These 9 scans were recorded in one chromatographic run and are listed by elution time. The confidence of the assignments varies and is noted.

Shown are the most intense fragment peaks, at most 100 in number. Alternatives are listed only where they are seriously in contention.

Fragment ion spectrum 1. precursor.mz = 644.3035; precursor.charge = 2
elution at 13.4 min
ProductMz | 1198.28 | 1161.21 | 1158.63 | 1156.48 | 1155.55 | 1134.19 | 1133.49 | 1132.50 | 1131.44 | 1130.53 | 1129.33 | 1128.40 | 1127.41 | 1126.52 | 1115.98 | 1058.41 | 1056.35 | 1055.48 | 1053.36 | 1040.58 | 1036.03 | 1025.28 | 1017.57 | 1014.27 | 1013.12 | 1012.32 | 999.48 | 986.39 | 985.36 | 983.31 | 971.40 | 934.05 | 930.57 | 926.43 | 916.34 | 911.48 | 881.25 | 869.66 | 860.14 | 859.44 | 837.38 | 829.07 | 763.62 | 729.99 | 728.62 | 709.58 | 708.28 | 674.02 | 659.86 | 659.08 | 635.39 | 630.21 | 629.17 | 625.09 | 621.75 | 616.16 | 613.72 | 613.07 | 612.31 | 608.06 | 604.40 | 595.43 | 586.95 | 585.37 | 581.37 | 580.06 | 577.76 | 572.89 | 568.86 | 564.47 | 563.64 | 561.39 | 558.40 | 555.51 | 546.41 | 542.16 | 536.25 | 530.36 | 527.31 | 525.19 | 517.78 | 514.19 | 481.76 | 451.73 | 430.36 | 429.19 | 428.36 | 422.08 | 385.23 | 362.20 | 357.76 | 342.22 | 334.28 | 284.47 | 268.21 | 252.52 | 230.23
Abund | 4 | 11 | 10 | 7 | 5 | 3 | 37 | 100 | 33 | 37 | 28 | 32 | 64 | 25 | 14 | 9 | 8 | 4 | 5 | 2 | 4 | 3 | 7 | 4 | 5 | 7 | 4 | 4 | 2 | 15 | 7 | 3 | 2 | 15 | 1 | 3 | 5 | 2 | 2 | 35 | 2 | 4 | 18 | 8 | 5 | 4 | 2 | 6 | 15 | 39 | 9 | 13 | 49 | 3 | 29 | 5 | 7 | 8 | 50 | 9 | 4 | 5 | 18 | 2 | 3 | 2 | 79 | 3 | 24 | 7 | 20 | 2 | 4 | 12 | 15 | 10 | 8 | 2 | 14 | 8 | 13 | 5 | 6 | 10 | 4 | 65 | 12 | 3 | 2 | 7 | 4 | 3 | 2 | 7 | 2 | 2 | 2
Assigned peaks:
| m/z | ion |
|---|---|
| 1132.50 | b9 |
| 429.19 | y4 |
| 629.17 | y6 |
| 659.08 | b4 |
| 1133.49 | b9+i |
| 859.44 | b6 |
| 926.43 | y9 |
| 630.21 | y6+i |
| 635.39 | prec-H2O(2+) |
| 362.20 | b1 |
| 430.36 | y4+i |
| 530.36 | b3 |
| 930.57 | b7 |
| 334.28 | a1 |
Putative IDs:
- (+304.21)-GPAEAEATTD with a sodium ion in place of a proton (+21.982 Da); the site is not settled | good
Protein match: Twinfilin-1 (Twf1, Q91YR1) | Location: 341-350

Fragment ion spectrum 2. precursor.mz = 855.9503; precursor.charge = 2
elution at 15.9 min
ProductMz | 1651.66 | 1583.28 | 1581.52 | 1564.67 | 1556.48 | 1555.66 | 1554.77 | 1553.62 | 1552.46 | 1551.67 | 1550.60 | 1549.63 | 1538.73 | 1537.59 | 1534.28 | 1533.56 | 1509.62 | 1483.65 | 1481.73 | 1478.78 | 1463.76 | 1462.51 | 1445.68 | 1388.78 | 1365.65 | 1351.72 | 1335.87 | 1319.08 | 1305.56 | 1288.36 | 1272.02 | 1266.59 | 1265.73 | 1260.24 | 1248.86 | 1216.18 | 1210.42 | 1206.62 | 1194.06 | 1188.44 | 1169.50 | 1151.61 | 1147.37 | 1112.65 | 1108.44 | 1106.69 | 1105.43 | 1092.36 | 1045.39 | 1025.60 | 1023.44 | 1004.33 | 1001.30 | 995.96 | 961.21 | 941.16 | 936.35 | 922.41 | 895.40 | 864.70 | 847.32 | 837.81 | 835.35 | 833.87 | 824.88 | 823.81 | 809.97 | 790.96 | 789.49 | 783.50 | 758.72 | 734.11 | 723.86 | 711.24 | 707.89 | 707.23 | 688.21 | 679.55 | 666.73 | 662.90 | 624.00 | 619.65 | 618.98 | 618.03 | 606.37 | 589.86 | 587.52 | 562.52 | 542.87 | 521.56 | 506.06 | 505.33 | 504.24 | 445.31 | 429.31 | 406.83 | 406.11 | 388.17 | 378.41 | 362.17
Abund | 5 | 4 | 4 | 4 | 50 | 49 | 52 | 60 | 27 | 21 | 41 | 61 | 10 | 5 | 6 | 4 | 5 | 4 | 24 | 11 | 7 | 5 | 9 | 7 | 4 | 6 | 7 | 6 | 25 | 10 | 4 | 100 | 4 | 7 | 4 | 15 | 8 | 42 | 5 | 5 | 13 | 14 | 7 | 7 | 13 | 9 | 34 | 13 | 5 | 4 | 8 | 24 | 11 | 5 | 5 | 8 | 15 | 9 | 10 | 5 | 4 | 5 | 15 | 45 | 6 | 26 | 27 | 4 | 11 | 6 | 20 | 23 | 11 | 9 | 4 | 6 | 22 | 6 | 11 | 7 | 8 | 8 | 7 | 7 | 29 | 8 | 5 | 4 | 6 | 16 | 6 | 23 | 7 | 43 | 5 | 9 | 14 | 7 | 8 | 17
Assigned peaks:
| m/z | ion |
|---|---|
| 1266.59 | b11 |
| 445.31 | y4 |
| 1206.62 | y13 |
| 1105.43 | y12 |
| 606.37 | b3 |
| 1305.56 | y14 |
| 1004.33 | y11 |
| 505.33 | b2 |
| 688.21 | y7 |
| 835.35 | b6 |
| 406.11 | b1 |
| 1151.61 | b10 |
| 789.49 | y8 |
| 922.41 | b7 |
| 1023.44 | b8 |
| 378.41 | a1 |
| 707.23 | b4 |
| 1188.44 | y13-H2O |
| 1365.65 | b12 |
Putative IDs:
- (+304.21)-TVTTGASTGADVNGR | firm
Elemental formula: C63[13C]7H120N20[15N]2O27 | Error: -0.5 ppm | Bond coverage: 10 of 14 | Protein match: Aldehyde oxidase 3 (Aox3, G3X982) | Location: 1079-1093 | Specificity: one end was not made by the enzyme | Order taken from the database: G5-A6, G9-A10, N13-R15

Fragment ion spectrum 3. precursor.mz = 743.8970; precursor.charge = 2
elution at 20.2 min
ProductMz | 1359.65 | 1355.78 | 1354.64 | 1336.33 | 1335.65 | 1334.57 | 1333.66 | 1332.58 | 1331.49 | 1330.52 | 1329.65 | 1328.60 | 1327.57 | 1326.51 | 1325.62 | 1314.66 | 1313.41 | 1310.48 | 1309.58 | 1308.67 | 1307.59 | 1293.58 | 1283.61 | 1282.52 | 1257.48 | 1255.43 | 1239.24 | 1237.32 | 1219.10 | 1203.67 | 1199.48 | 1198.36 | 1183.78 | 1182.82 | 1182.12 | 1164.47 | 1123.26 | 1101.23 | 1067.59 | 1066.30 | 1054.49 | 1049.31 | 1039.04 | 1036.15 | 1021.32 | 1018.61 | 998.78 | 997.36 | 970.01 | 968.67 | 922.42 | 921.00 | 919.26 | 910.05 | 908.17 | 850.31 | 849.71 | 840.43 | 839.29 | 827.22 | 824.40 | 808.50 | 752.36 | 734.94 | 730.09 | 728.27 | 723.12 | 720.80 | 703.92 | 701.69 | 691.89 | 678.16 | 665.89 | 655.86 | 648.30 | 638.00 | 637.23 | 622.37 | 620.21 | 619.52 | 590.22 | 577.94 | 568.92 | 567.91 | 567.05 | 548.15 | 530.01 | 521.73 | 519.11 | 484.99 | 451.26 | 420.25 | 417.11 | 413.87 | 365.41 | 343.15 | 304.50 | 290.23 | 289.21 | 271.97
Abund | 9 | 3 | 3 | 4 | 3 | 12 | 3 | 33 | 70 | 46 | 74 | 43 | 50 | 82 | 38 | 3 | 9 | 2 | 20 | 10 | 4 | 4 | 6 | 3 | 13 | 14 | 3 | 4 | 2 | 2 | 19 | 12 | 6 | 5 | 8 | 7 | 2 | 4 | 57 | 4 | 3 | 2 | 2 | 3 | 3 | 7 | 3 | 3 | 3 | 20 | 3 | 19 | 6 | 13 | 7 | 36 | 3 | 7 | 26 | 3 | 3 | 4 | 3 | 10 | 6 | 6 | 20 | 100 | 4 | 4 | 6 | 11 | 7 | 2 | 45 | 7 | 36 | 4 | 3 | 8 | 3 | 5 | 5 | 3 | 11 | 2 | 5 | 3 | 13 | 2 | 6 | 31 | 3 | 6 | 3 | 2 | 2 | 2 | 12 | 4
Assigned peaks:
| m/z | ion |
|---|---|
| 1067.59 | y7 |
| 648.30 | b3 |
| 850.31 | b5 |
| 637.23 | y3 |
| 420.25 | b1 |
| 839.29 | y5 |
| 968.67 | y6 |
| 519.11 | b2 |
| 734.94 | prec-H2O(2+) |
| 840.43 | y5+i |
| 451.26 | y1 |
| 752.36 | y4 |
Putative IDs:
- (+304.21)-DVESDS(+27.99)AK(+304.21) | good
Elemental formula: C50[13C]14H105N11[15N]4O24 | Error: -0.9 ppm | Bond coverage: 6 of 7 | Protein match: Protein disulfide-isomerase (P4hb, P09103) | Location: 165-172 | Order taken from the database: S6-A7

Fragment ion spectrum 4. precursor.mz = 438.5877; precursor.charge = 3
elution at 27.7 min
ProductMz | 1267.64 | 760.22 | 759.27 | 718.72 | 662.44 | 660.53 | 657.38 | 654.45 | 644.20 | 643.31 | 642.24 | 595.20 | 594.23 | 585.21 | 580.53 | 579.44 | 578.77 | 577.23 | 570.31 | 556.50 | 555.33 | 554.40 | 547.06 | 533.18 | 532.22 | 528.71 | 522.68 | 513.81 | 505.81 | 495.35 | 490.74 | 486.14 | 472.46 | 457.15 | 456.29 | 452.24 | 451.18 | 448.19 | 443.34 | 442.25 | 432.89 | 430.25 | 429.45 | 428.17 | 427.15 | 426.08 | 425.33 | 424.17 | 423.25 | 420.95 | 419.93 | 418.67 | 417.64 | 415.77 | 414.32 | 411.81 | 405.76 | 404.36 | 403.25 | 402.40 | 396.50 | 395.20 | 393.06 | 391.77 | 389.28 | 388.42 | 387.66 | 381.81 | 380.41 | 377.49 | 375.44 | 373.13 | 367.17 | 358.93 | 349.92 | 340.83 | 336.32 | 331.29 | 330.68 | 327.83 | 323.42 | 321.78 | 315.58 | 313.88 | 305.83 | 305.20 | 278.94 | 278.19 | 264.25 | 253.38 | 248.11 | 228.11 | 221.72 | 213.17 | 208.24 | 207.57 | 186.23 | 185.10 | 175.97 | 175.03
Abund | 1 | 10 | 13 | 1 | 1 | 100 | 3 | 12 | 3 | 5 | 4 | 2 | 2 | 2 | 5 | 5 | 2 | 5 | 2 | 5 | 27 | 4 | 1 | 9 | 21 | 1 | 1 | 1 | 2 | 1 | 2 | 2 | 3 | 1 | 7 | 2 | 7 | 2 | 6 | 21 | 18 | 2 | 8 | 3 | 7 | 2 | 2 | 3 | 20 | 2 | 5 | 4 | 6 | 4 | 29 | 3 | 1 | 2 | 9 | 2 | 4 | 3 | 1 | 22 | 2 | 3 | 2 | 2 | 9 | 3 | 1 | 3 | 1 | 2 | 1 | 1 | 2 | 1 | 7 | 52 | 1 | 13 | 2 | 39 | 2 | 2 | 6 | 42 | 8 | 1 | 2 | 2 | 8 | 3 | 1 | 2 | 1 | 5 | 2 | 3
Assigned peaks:
| m/z | ion |
|---|---|
| 660.53 | y5 |
| 327.83 | b3(2+) |
| 278.19 | b2(2+) |
| 414.32 | a1 |
| 555.33 | b2 |
| 391.77 | b4(2+) |
| 442.25 | b1 |
| 532.22 | y4 |
| 432.89 | prec-H2O(3+) |
| 759.27 | y6 |
| 321.78 | y5-H2O(2+) |
| 654.45 | b3 |
| 380.41 | y6(2+) |
| 403.25 | y3 |
| 533.18 | y4+i |
| 221.72 | b1(2+) |
| 456.29 | b5(2+) |
| 330.68 | y5(2+) |
| 443.34 | b1+i |
| 556.50 | b2+i |
| 643.31 | y5-NH3 |
| 175.03 | y1 |
| 404.36 | y3+i |
Putative IDs:
- (+304.21)-HLVQES(+27.99)LR | good
Elemental formula: C51[13C]7H97N15[15N]2O17 | Error: -0.9 ppm | Bond coverage: 6 of 7 | Protein match: Urocanate hydratase (Uroc1, Q8VC12) | Location: 377-384 | Order taken from the database: S6-L7

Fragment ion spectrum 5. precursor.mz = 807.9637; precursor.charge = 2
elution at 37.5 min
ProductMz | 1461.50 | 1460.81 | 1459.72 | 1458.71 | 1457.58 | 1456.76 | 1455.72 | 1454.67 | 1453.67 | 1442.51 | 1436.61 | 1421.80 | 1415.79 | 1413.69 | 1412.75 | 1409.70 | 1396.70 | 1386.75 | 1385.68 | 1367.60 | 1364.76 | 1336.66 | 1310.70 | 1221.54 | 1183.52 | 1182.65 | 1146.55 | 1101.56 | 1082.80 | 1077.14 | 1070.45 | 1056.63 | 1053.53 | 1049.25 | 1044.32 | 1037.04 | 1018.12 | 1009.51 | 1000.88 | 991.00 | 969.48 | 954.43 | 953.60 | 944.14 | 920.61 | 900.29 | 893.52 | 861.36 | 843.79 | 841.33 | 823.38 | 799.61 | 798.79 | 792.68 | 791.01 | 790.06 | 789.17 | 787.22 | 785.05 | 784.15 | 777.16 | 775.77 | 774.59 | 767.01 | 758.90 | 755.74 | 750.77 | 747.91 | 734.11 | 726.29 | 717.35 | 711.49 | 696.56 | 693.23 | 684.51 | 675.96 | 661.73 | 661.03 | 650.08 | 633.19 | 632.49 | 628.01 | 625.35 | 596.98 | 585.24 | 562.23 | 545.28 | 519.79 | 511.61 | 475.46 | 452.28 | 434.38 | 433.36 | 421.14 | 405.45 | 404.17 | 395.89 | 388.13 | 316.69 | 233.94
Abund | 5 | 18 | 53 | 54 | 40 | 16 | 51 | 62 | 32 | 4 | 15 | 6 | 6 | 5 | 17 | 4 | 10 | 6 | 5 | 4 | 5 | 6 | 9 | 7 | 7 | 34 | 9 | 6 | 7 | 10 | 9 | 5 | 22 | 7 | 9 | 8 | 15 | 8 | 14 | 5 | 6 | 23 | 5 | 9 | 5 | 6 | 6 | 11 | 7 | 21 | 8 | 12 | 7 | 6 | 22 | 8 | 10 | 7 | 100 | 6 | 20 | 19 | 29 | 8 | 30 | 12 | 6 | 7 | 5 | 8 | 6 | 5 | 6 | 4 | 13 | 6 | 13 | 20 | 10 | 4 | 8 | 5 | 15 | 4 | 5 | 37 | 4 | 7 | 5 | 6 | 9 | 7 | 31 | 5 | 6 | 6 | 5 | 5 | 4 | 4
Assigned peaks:
| m/z | ion |
|---|---|
| 562.23 | b2 |
| 1182.65 | y8 |
| 433.36 | b1 or y1-H2O |
| 774.59 | b4 |
| 954.43 | y6 |
| 1053.53 | y7 |
| 841.33 | y5 |
| 775.77 | b4+i |
| 625.35 | y3 |
| 861.36 | b5 |
| 1146.55 | b8-H2O |
| 823.38 | y5-H2O |
| 1183.52 | y8+i |
| 421.14 | y5(2+) |
| 633.19 | a3 |
| 545.28 | b2-NH3 |
Putative IDs:
- (+304.21)-QEVIST(+27.99)SSK(+304.21) | tentative
- (+304.21)-QEVIS(+27.99)TSSK(+304.21) | speculative
Protein match: Small ribosomal subunit protein RACK1 (Rack1, P68040) | Location: 272-280

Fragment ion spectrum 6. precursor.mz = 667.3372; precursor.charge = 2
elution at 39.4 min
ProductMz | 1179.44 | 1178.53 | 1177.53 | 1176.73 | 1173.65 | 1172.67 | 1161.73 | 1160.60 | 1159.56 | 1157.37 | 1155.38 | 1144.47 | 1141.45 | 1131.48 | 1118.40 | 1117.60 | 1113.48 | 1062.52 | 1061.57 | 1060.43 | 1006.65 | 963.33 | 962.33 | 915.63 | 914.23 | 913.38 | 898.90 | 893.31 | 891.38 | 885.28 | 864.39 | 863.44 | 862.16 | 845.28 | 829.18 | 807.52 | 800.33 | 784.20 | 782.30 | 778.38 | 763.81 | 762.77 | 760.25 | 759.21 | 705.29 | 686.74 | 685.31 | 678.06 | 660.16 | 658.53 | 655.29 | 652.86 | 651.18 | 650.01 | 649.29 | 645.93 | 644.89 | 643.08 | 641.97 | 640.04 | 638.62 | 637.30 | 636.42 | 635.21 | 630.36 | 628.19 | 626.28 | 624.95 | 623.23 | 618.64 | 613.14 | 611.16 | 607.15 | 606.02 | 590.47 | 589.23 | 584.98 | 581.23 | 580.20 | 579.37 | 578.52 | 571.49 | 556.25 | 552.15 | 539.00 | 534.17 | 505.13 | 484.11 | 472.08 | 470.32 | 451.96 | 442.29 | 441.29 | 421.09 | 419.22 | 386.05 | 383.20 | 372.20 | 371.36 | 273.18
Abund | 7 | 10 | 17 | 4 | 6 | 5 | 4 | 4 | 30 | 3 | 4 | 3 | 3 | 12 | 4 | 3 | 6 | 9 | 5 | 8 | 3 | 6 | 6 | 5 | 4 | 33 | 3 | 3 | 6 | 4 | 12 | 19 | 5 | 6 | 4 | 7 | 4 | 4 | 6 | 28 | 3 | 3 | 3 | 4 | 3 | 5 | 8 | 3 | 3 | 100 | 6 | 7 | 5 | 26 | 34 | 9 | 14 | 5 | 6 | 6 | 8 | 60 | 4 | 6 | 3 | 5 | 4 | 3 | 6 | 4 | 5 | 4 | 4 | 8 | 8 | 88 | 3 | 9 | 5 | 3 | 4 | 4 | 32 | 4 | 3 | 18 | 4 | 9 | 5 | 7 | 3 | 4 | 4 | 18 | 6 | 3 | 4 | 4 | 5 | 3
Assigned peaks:
| m/z | ion |
|---|---|
| 658.53 | prec-H2O(2+) |
| 649.29 | y5 |
| 913.38 | b5 |
| 556.25 | b2 |
| 1159.56 | b7 |
| 778.38 | y6 |
| 421.09 | y3 |
| 1131.48 | a7 |
| 685.31 | b3 |
| 1060.43 | b6 |
| 419.22 | b1 |
| 1061.57 | b6+i |
| 914.23 | b5+i |
| 1160.60 | b7+i |
Putative IDs:
- (+304.21)-NDEVEFVR with a sodium ion in place of a proton (+21.982 Da) (unlocalised) | good
Protein match: Uricase (Uox, P25688) | Location: 11-18

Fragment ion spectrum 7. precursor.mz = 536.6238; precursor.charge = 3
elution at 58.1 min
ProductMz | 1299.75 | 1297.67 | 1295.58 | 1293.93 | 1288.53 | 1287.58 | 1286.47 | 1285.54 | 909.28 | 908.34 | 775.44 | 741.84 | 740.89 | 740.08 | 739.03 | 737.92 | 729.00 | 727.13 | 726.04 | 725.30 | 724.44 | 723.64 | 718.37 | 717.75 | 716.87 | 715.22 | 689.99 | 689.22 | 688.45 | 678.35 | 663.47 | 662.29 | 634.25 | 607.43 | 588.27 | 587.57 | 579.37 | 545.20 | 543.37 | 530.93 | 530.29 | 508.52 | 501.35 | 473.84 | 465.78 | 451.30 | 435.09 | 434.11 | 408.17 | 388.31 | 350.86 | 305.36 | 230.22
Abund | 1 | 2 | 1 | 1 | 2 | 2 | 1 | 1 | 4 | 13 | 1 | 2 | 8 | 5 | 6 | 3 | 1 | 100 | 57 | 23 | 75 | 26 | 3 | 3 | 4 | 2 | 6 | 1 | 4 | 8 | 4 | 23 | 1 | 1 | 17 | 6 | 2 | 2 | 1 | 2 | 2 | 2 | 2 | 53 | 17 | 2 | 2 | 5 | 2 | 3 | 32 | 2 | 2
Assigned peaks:
| m/z | ion |
|---|---|
| 473.84 | y6(2+) |
| 662.29 | b3 |
| 465.78 | b5(2+) |
| 588.27 | y8(2+) |
| 678.35 | y4 |
| 434.11 | b1 |
| 663.47 | b3+i |
| 388.31 | b4-H2O(2+) |
| 508.52 | y2 |
| 451.30 | y1 |
| 501.35 | b6(2+) |
| 435.09 | b1+i |
Putative IDs:
- (+304.21)-EVEMDAVGK(+304.21) + a sodium ion in place of a proton (+21.982 Da) (site open) | tentative

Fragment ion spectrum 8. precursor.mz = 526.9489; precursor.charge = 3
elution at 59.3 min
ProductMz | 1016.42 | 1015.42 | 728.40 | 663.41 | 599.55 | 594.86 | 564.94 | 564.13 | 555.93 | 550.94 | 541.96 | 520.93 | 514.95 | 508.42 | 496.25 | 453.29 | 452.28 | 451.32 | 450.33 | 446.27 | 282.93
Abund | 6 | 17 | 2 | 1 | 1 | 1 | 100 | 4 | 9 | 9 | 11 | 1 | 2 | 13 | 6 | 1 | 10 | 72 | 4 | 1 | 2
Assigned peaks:
| m/z | ion |
|---|---|
| 564.94 | b7(2+) |
| 451.32 | y1 |
| 1015.42 | b6 |
| 508.42 | b6(2+) |
| 452.28 | y1+i |
| 555.93 | b7-H2O(2+) |
| 1016.42 | b6+i |
| 728.40 | b3 |
Putative IDs:
- (+304.21)-YMES(+27.99)DGIK(+304.21) | good
Elemental formula: C57[13C]14H113N11[15N]4O22S | Error: -0.5 ppm | Bond coverage: 3 of 7 | Protein match: Carbamoyl-phosphate synthase [ammonia], mitochondrial (Cps1, Q8C196) | Location: 120-127 | Order taken from the database: Y1-E3, S4-G6

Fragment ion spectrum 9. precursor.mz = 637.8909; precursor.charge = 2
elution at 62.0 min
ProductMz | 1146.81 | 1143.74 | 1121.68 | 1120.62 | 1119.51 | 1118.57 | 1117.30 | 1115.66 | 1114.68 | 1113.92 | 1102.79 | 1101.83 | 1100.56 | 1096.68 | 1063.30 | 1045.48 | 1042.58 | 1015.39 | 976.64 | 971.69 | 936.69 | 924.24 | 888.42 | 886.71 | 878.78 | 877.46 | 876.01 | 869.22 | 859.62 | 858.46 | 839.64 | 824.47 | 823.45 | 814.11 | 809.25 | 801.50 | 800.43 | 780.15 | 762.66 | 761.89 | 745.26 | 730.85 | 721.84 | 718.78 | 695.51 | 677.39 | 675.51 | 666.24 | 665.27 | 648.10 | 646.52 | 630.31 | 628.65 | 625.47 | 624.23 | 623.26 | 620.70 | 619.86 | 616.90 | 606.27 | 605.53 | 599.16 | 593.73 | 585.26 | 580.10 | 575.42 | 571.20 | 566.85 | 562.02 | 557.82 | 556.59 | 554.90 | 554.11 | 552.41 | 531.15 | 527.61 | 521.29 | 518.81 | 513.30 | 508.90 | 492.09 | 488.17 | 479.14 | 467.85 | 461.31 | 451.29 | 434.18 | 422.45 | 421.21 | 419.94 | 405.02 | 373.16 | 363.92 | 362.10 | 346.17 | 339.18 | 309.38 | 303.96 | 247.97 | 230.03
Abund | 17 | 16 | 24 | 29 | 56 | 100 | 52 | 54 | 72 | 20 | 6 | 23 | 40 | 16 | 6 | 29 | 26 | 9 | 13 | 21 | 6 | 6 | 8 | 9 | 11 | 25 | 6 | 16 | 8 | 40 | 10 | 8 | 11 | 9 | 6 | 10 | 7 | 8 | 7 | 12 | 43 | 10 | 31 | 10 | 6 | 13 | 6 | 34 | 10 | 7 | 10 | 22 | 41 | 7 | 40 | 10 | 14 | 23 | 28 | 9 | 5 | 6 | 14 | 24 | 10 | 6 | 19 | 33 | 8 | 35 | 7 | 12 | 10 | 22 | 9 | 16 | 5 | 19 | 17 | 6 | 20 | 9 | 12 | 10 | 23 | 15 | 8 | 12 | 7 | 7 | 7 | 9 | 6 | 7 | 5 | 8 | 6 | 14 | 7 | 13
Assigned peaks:
| m/z | ion |
|---|---|
| 745.26 | b6 |
| 628.65 | prec-H2O(2+) |
| 1100.56 | b9 |
| 858.46 | b7 |
| 461.31 | b2 |
| 971.69 | b8 |
| 513.30 | y4-NH3 |
| 303.96 | y2 |
| 859.62 | b7+i |
| 362.10 | b1 |
| 575.42 | b4 |
Putative IDs:
- (+304.21)-GVGGAVLLER | good
Elemental formula: C50[13C]7H100N14[15N]2O16 | Error: -0.5 ppm | Bond coverage: 7 of 9 | Protein match: Sarcosine dehydrogenase, mitochondrial (Sardh, Q99LB7) | Location: 90-99 | Specificity: one end was not made by the enzyme | Order taken from the database: A5-V6

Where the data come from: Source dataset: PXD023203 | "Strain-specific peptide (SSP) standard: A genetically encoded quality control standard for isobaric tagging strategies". Species of origin: Mus musculus. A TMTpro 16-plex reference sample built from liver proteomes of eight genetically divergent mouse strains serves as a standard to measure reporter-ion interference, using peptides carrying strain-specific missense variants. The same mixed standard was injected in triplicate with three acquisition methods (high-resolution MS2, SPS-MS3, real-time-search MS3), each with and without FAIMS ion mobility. Recorded for this sample: material: liver; mixed channels: liver from 8 mouse strains (129S1/SvImJ, A/J, C57BL/6J, CAST/EiJ, NOD/ShiLtJ, NZO/HlLtJ, PWK/PhJ, WSB/EiJ). Digestion of the proteins employed trypsin. Instrument used: Orbitrap Eclipse. Fragmentation used: CID. Fragment tolerance: 0.5 m/z.